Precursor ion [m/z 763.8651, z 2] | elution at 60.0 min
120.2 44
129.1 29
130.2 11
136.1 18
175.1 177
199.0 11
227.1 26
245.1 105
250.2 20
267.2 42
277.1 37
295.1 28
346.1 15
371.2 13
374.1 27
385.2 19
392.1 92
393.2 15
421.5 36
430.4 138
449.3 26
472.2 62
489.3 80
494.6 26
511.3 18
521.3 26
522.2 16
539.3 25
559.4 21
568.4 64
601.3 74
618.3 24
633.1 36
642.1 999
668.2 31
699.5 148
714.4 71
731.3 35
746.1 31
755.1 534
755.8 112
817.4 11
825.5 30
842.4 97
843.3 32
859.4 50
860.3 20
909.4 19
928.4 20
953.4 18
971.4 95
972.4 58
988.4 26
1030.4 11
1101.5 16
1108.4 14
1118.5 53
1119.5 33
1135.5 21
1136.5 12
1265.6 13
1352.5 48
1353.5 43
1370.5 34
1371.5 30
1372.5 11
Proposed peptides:
1) EDFFEQLESARR | 0.99
Chemical formula: C66H99N19O23 | Calculated monoisotopic mass: 1525.7161 Da | Mass error: -0.3 ppm | Share of listed intensity explained: 84% | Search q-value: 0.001 | Neutral mass: 1525.716 Da
Annotation: 120.2 = imm(F), 175.1 = y1, 227.1 = b2-H2O, 245.1 = b2, 374.1 = b3-H2O, 392.1 = b3, 393.2 = b3 isotope, 430.4 = y7 2+, 472.2 = y4-NH3, 489.3 = y4, 521.3 = b4-H2O, 539.3 = b4, 568.4 = y9 2+, 601.3 = y5-NH3, 618.3 = y5, 642.1 = y10 2+, 668.2 = b5, 699.5 = y11 2+, 714.4 = y6-NH3, 731.3 = y6, 755.1 = p-H2O 2+, 755.8 = p-NH3 2+, 842.4 = y7-NH3, 843.3 = y7-NH3 isotope, 859.4 = y7, 860.3 = y7 isotope, 909.4 = b7, 971.4 = y8-NH3, 972.4 = y8-NH3 isotope, 988.4 = y8, 1118.5 = y9-NH3, 1119.5 = y9-NH3 isotope, 1135.5 = y9, 1136.5 = y9 isotope, 1352.5 = b11, 1353.5 = b11 isotope

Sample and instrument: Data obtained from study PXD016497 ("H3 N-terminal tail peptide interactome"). The sample material stems from Xenopus laevis. Conditions of this sample: material: egg extract; extract: biotinylated H3.3 N-terminal tail peptide pull-down, streptavidin beads. enzyme=trypsin. Instrument used: Orbitrap Fusion. Fragmentation used: HCD. MS2 resolution: low (0.5 m/z tolerance).